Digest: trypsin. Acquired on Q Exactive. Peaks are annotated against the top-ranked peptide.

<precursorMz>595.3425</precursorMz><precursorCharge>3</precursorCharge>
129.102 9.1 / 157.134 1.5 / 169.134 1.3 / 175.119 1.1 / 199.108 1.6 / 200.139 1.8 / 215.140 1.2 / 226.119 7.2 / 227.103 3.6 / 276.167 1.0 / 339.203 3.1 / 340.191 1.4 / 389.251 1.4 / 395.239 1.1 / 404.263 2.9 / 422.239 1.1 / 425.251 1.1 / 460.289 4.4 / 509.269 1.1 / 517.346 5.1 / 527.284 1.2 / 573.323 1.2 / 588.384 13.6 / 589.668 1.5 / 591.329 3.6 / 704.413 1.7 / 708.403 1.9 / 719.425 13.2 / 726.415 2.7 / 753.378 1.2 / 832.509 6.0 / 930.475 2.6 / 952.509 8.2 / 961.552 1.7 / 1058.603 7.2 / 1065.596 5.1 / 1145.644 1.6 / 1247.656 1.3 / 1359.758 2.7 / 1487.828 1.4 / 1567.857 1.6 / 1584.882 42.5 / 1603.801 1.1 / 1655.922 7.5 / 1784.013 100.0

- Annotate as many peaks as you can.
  [(404.26, "y3 +TRK"), (517.35, "y4 +L"), (588.38, "y5 +A"), (719.43, "y6 +M"), (832.51, "y7 +L"), (961.55, "y8 +E"), (1058.60, "y9 +P"), (1145.64, "y10 +S"), (573.32, "y10^2"), (1359.76, "y12 +LT"), (1487.83, "y13 +Q"), (1584.88, "y14 +P"), (1655.92, "y15 +A"), (200.14, "b2 +KA"), (425.25, "b4 +PQ"), (726.42, "b7 +LTS"), (952.51, "b9 +PE"), (1065.60, "b10 +L"), (129.10, "y1-H2O"), (1567.86, "y14-NH3"), (708.40, "b7-H2O"), (589.67, "prec-NH3^3"), (1784.01, "prec"), (199.11, "internal-PE-CO"), (215.14, "internal-LT"), (226.12, "internal-PQ"), (227.10, "internal-PE"), (339.20, "internal-PQL"), (527.28, "internal-PQLTS")]

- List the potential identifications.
  KAPQLTSPELMALTRK (almost certain, 99%)

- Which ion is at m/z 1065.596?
  m/z 1065.596 is labelled b10, which refers to the first 10 residues (KAPQLTSPEL), charge 1+.